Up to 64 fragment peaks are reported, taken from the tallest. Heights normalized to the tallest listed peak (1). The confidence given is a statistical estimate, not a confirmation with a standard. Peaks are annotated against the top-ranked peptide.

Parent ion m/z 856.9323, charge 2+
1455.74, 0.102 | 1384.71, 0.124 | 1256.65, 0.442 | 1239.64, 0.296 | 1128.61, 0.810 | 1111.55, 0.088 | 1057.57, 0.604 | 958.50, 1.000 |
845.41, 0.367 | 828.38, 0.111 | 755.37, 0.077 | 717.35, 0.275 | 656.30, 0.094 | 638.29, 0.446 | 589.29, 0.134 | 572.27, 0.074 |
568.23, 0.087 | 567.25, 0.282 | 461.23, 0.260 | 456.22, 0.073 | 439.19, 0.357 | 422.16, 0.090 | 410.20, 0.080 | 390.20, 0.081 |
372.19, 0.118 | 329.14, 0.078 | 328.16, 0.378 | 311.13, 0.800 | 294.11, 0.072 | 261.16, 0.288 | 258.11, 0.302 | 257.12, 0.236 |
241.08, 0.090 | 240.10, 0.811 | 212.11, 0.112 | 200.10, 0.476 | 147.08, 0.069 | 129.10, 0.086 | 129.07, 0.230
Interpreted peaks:
958.50 → y8
240.10 → b2-H2O
1128.61 → y10
311.13 → b3-H2O
1057.57 → y9
200.10 → internal QA
638.29 → b6-H2O
1256.65 → y11
328.16 → internal QAQ
845.41 → y7
439.19 → b4-H2O
258.11 → b2
1239.64 → y11-NH3
261.16 → y2
567.25 → b5-H2O
717.35 → y6
461.23 → y4
257.12 → internal QQ
589.29 → y5
1384.71 → y12
372.19 → y3-H2O
828.38 → y7-NH3
1455.74 → y13
656.30 → b6
241.08 → b2-NH3
1111.55 → y10-NH3
568.23 → b5-NH3
129.10 → y1-H2O
390.20 → y3
329.14 → b3
755.37 → b7
572.27 → y5-NH3
456.22 → internal QAQQ
ID: EQAQQAVLQQQAENK
Assignment confidence: confident
Calculated monoisotopic mass: 1711.8489 Da
Mass error: +0.7 ppm
Share of listed intensity explained: 94%
Cleavages seen: 12 of 14
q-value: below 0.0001

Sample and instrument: The analysed material came from Microbacterium sp. Recorded for this sample: strain: Viu2A. Enzymatic digestion was performed using trypsin. Measurements were performed with Q Exactive HF as the instrument.